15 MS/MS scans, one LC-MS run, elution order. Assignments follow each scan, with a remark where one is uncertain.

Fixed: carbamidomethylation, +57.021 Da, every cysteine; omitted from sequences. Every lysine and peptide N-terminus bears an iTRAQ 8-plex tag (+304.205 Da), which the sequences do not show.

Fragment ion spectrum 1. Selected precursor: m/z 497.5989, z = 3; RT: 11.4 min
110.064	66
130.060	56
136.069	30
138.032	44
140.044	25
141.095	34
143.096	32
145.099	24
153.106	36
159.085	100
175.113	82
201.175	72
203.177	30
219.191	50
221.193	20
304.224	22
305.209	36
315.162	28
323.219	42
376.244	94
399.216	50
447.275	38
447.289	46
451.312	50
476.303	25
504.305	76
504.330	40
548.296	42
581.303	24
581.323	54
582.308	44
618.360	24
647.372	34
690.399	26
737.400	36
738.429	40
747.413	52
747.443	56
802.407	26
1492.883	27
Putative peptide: AAGWGVM[Oxidation]VSHR (prob. 0.99)
Peak annotations: 376.244 -> b1, 399.216 -> y3, 447.289 -> b2, 504.305 -> b3, 690.399 -> b4, 747.413 -> b5

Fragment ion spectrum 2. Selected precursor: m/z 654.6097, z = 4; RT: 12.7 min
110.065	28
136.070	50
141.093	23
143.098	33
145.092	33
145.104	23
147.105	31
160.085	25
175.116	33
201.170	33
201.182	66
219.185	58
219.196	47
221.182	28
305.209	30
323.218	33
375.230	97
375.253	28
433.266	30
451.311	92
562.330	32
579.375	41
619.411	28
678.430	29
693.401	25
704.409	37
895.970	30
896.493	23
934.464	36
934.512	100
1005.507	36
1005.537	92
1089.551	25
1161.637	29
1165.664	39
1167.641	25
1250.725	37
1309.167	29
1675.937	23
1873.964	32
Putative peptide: KQEQQYFDDM[Oxidation]VQK (prob. 0.90)
Peak annotations: 451.311 -> y1, 579.375 -> y2, 895.970 -> b9++, 1250.725 -> b5, 1873.964 -> b10-CH4SO

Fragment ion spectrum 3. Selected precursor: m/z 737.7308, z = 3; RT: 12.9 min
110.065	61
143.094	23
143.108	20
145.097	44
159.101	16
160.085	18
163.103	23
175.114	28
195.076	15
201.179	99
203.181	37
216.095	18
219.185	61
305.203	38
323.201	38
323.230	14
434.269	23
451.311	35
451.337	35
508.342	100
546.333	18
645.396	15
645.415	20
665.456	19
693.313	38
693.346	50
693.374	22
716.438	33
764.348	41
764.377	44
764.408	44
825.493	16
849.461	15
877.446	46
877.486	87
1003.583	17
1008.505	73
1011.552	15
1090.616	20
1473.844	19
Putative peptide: EGSDAIMLSGETAHGK (prob. 0.99)
Peak annotations: 323.201 -> y3++, 451.311 -> y1, 508.342 -> y2, 645.396 -> y3, 693.346 -> b4, 716.438 -> y4, 764.377 -> b5, 849.461 -> a6, 877.446 -> b6, 1008.505 -> b7

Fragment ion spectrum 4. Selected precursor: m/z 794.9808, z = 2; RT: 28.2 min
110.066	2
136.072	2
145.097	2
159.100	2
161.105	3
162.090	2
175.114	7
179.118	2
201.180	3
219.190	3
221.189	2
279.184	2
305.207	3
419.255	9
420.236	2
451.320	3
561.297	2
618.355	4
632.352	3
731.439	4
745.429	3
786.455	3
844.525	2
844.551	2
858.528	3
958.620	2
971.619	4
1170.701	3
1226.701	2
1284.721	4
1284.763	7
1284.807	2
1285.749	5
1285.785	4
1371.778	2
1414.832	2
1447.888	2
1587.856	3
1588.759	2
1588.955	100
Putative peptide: NAQLLLATGLDR (prob. 0.90)
Peak annotations: 419.255 -> b1, 561.297 -> y5, 618.355 -> b3, 632.352 -> y6, 731.439 -> b4, 745.429 -> y7, 786.455 -> prec-NH3++, 844.525 -> b5, 1170.701 -> y11, 1414.832 -> b11

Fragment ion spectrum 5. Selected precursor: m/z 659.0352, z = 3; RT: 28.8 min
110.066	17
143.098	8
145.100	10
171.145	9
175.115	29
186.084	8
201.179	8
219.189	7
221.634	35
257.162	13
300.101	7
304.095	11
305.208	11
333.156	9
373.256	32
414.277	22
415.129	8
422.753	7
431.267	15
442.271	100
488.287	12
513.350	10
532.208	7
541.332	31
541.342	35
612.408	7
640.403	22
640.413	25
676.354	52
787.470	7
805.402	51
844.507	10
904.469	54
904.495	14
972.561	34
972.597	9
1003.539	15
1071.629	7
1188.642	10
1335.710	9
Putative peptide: HVVFGQVVEGMDVVR (prob. 0.99)
Peak annotations: 257.162 -> y2-NH3, 333.156 -> int. FGQ, 373.256 -> y3, 414.277 -> a1, 422.753 -> b5++, 442.271 -> b1, 488.287 -> y4, 513.350 -> a2, 541.342 -> b2, 612.408 -> a3, 640.413 -> b3, 676.354 -> y6, 787.470 -> b4, 805.402 -> y7, 844.507 -> b5, 904.469 -> y8, 972.561 -> b6, 1003.539 -> y9, 1071.629 -> b7

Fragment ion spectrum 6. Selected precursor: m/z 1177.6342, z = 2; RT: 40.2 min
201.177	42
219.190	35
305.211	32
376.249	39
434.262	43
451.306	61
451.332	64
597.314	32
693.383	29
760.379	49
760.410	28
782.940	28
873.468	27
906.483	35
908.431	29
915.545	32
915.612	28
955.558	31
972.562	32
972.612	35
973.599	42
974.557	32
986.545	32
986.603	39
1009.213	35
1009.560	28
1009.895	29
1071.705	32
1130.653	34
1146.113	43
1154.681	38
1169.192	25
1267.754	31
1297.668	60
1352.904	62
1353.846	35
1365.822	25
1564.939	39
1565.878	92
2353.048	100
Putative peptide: AM[Oxidation]GIMNSFINDIFEK (prob. 0.50) or AMGIM[Oxidation]NSFINDIFEK (prob. 0.10)
Peak annotations (top candidate): 305.211 -> whole tag, 376.249 -> b1, 693.383 -> b4, 955.558 -> y5

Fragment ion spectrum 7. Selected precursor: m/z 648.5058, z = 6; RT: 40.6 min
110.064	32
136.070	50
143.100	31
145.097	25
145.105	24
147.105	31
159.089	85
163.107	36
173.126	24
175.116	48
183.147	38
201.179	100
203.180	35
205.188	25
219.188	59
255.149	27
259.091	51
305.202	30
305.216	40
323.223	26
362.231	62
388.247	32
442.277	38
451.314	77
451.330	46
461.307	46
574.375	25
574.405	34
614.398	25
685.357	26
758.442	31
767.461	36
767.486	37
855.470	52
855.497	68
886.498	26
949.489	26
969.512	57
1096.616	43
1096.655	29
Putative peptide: HAGDLGNVNVGDDGTVSFSISDSQIPLSGPNSIVGR (prob. 0.60)
Peak annotations: 175.116 -> y1, 305.216 -> whole tag, 442.277 -> b1, 685.357 -> b4, 855.470 -> b6, 969.512 -> b7, 1096.616 -> y11

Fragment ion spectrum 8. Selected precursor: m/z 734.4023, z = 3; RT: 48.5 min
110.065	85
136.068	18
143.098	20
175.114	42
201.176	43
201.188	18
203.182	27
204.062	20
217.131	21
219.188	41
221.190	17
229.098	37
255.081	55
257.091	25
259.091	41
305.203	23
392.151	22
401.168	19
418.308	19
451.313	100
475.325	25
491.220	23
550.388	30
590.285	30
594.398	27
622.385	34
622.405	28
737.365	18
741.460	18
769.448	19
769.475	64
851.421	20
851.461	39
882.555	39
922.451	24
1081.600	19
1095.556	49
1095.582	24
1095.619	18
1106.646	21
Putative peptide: LGFFLHSPFPSSEIYR (prob. 0.90)
Peak annotations: 418.308 -> b1, 475.325 -> b2, 594.398 -> a3, 622.385 -> b3, 737.365 -> y6-NH3, 769.448 -> b4, 851.421 -> y7, 882.555 -> b5, 1095.556 -> y9, 1106.646 -> b7

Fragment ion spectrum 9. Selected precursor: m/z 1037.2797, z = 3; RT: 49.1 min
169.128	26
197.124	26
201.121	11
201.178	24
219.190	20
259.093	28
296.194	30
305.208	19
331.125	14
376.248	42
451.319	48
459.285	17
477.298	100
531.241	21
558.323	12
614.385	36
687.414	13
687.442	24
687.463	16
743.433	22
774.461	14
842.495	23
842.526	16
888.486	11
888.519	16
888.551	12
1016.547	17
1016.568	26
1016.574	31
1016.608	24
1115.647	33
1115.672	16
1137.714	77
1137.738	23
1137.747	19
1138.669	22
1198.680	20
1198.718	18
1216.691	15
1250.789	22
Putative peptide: ATPLSNQVTISLSNELPVVVEYK (prob. 0.99)
Peak annotations: 331.125 -> int. SNE, 376.248 -> b1, 451.319 -> y1, 459.285 -> b2-H2O, 477.298 -> b2, 614.385 -> y2, 687.442 -> b4, 743.433 -> y3, 774.461 -> b5, 842.495 -> y4, 888.519 -> b6, 1016.568 -> b7, 1115.647 -> b8, 1198.680 -> b9-H2O, 1216.691 -> b9, 1250.789 -> y8

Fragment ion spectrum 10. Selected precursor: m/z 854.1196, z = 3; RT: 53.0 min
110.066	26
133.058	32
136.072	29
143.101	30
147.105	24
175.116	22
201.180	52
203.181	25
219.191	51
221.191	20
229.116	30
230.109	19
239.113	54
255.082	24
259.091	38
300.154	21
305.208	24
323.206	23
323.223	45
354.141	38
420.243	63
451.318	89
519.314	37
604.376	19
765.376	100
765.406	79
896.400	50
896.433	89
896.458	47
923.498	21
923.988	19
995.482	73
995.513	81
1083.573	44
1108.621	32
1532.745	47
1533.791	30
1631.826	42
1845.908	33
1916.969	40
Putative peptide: DVMDMVLVTQYFDTM[Oxidation]K (prob. 0.90)
Peak annotations: 420.243 -> b1, 451.318 -> y1, 519.314 -> b2, 765.376 -> b4, 896.400 -> b5, 995.482 -> b6

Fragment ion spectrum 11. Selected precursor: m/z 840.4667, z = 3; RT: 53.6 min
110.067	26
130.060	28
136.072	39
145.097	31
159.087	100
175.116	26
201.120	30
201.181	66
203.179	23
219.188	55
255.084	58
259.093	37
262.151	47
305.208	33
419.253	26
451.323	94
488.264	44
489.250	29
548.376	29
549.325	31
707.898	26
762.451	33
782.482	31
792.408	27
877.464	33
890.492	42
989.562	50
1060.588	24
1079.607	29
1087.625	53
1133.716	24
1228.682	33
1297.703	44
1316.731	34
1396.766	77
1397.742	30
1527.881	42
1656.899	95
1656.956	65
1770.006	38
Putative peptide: TVEQQVLESNPLLEAFGNAR (prob. 0.60)
Peak annotations: 175.116 -> y1, 877.464 -> y8, 890.492 -> b5, 989.562 -> b6

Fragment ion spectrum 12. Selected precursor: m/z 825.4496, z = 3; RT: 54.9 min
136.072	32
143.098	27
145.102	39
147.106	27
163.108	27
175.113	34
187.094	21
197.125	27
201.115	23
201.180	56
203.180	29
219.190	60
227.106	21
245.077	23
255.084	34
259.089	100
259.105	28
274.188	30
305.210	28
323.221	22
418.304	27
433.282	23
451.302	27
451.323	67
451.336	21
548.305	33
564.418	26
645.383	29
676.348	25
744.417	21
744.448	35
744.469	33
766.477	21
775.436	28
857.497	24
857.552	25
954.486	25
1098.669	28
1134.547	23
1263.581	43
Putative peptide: QDQVDDEELLQLVELEVR (prob. 0.90)
Peak annotations: 274.188 -> y2, 433.282 -> b1, 548.305 -> b2, 676.348 -> b3, 744.417 -> y6, 775.436 -> b4, 857.497 -> y7, 1098.669 -> y9, 1134.547 -> b7, 1263.581 -> b8

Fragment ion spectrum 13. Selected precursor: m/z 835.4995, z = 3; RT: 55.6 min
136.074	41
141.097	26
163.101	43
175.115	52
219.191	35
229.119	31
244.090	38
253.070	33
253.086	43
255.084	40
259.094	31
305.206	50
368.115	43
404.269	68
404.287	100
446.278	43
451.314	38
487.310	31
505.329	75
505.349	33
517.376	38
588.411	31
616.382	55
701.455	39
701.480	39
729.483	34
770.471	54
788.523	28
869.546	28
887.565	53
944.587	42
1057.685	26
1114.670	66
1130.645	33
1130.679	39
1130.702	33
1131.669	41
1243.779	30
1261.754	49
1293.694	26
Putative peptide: VTPVSVNELFGLNTLGISLAR (prob. 0.90)
Peak annotations: 404.287 -> b1, 446.278 -> y4, 505.329 -> b2, 616.382 -> y6, 701.455 -> b4, 770.471 -> b5-H2O, 869.546 -> b6-H2O, 887.565 -> b6, 1114.670 -> y11, 1130.645 -> b8, 1261.754 -> y12

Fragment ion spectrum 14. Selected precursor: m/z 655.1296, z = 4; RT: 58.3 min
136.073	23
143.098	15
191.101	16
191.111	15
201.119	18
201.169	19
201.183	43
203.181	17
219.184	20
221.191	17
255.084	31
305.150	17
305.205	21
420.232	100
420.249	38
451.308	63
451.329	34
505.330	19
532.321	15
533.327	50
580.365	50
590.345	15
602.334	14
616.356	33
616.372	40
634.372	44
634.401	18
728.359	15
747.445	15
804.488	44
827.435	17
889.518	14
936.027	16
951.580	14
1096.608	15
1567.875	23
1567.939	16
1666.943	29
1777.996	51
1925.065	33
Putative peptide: DITLGFVDLLRDDFIEK (prob. 0.99)
Peak annotations: 420.232 -> b1, 451.329 -> y1, 505.330 -> a2, 533.327 -> b2, 580.365 -> y2, 616.356 -> b3-H2O, 634.372 -> b3, 747.445 -> b4, 804.488 -> b5, 936.027 -> y13++, 1567.875 -> y10, 1666.943 -> y11, 1777.996 -> b13, 1925.065 -> b14

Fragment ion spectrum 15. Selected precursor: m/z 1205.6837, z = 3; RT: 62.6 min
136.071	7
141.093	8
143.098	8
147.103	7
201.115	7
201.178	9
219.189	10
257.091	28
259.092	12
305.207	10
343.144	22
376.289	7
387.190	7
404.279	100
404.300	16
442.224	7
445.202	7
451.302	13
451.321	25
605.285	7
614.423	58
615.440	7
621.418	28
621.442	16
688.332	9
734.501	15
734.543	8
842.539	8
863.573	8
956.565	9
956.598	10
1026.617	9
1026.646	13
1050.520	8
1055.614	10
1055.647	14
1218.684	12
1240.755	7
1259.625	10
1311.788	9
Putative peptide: VPIPMNVYTIDDALSADIAADVYEIGIK (prob. 0.90)
Peak annotations: 343.144 -> int. PMN, 376.289 -> a1, 387.190 -> int. DALS, 404.279 -> b1, 451.321 -> y1, 614.423 -> b3, 621.418 -> y3, 734.501 -> y4, 956.565 -> b6, 1026.617 -> y6, 1055.614 -> b7, 1218.684 -> b8

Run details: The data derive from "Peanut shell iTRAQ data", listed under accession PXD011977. Organism of origin: Arachis hypogaea. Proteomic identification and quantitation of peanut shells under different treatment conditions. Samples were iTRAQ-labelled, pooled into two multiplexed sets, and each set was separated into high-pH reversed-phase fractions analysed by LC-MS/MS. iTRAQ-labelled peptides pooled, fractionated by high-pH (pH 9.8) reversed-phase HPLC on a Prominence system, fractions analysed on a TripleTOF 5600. Sample details: run type: fraction series; material: shell; extract: high-pH reversed-phase peptide fraction; itraq channels: mixed treatment conditions. Enzyme: trypsin. Spectra were acquired on TripleTOF 5600.